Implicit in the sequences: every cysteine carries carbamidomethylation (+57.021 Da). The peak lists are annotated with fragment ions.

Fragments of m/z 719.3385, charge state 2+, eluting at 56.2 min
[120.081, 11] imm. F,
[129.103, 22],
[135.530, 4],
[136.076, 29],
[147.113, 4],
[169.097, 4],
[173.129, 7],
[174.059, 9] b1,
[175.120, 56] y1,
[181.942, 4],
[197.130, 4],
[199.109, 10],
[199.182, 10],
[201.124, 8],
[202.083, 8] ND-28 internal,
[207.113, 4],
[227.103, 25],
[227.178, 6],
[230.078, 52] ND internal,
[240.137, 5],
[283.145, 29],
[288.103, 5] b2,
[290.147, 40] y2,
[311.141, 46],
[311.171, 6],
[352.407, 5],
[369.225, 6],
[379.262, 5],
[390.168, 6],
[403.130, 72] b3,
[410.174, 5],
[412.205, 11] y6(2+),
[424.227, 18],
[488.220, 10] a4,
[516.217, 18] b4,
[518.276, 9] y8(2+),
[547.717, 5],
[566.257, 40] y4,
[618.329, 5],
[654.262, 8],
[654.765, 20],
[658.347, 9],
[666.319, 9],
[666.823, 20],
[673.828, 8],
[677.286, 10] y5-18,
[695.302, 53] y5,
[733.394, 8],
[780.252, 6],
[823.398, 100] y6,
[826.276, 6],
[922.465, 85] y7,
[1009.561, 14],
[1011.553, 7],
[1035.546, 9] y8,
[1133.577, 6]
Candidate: [Acetyl]-MNDIVKEFEDR
Reliability: secure, 99%
Modified residues: acetylation on the N-terminus
Molecular formula: C61H96N16O22S
Precursor mass error: +1.3 ppm
Explained intensity: 60%
Backbone bonds with an ion: 9 of 10
From protein: Arginine--tRNA ligase, cytoplasmic (RARS1, P54136)
Order not shown by the fragments: F8-E9

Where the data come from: Organism: Homo sapiens. The proteins were cleaved with trypsin. These are HCD spectra.